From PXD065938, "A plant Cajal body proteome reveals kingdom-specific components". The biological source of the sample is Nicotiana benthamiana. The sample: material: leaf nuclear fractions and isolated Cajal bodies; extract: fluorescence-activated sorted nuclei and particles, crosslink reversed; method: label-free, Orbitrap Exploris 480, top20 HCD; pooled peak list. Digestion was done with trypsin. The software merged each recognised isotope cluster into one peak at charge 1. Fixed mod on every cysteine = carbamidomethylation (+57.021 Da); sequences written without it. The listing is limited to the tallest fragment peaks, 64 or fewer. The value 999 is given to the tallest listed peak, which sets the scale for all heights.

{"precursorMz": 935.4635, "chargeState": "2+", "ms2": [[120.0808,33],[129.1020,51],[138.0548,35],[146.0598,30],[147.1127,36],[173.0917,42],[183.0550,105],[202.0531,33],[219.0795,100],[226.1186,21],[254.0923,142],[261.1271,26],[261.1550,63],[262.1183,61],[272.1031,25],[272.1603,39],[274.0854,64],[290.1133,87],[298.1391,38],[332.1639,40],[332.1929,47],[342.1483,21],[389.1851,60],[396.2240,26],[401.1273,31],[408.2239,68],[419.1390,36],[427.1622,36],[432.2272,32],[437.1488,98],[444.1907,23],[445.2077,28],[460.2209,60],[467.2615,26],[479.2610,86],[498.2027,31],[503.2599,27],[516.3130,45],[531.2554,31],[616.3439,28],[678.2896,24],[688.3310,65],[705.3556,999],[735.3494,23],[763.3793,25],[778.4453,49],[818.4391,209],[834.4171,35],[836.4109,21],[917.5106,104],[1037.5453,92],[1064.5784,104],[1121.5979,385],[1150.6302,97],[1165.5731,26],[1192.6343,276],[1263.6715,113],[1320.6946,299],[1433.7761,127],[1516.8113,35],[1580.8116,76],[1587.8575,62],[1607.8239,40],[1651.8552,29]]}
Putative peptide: W[Dioxidation]AM[Oxidation]LGAAGFVIPEAFNK, 90%
PTMs: dioxidation on W1 and oxidation on M3
Formula: C87H128N20O24S
Error: -0.4 ppm
Matched intensity: 74%
Observed mass: 1868.912 Da
Identified fragments: 120.0808 imm(F), 129.1020 y1-H2O, 147.1127 y1, 219.0795 int AM[Oxidation], 261.1271 int M[Oxidation]L, 261.1550 y2, 262.1183 a2, 272.1031 b2-H2O, 290.1133 b2, 298.1391 int PEA, 332.1639 int AM[Oxidation]L, 389.1851 int AM[Oxidation]LG, 408.2239 y3, 419.1390 b3-H2O, 437.1488 b3, 445.2077 int PEAF, 479.2610 y4, 678.2896 b6, 688.3310 y6-NH3, 705.3556 y6, 818.4391 y7, 917.5106 y8, 1064.5784 y9, 1121.5979 y10, 1165.5731 b11, 1192.6343 y11, 1263.6715 y12, 1320.6946 y13, 1433.7761 y14, 1516.8113 y15-CH4SO, 1580.8116 y15, 1587.8575 y16-CH4SO, 1651.8552 y16